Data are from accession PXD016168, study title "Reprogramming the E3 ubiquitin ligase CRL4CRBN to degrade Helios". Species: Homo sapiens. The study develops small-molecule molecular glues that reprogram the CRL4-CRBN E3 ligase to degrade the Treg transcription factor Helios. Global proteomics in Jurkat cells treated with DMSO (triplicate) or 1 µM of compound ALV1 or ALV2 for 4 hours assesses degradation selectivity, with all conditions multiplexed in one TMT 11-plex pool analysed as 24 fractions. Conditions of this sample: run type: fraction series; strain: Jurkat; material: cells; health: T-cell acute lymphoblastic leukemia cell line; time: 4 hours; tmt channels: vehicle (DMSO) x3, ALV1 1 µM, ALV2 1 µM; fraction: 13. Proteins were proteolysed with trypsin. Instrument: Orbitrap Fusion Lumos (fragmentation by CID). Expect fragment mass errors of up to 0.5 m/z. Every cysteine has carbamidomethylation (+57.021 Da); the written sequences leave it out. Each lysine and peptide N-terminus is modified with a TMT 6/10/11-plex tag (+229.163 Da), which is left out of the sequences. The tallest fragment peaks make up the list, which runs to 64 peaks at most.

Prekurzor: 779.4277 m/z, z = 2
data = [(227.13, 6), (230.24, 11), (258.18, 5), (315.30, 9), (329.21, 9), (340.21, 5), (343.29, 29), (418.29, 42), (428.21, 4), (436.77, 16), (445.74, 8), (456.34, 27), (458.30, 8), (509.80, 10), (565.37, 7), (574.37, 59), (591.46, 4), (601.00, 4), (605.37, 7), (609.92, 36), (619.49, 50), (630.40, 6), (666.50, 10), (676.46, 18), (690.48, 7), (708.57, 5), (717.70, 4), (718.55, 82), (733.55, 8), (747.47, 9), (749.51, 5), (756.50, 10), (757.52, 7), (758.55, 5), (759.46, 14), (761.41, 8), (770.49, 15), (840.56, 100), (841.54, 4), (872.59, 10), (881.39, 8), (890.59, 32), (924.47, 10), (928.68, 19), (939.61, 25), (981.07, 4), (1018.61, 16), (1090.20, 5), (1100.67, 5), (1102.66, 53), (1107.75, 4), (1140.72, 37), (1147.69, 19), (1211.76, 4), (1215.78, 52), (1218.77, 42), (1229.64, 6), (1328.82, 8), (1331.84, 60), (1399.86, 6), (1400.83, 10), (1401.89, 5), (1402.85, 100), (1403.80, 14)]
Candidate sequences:
1. VEFATLQEALAH, 0.99
Mods: only the fixed ones
Theoretical neutral mass: 1556.8401 Da
Explained intensity: 32%
Backbone bonds with an ion: 10 of 11
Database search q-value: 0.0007
Species: Homo sapiens
Observed mass: 1556.841 Da
Cleavage: one end was not made by the enzyme
Fragment ions: [(227.13, "y2"), (329.21, "b1"), (340.21, "y3"), (458.30, "b2"), (605.37, "b3"), (676.46, "b4"), (749.51, "a5"), (759.46, "b5-H2O"), (770.49, "precursor-H2O^2"), (872.59, "b6-H2O"), (890.59, "b6"), (1018.61, "b7"), (1100.67, "y10"), (1147.69, "b8"), (1211.76, "y11-H2O"), (1218.77, "b9"), (1229.64, "y11"), (1331.84, "b10"), (1402.85, "b11"), (1403.80, "b11 isotope")]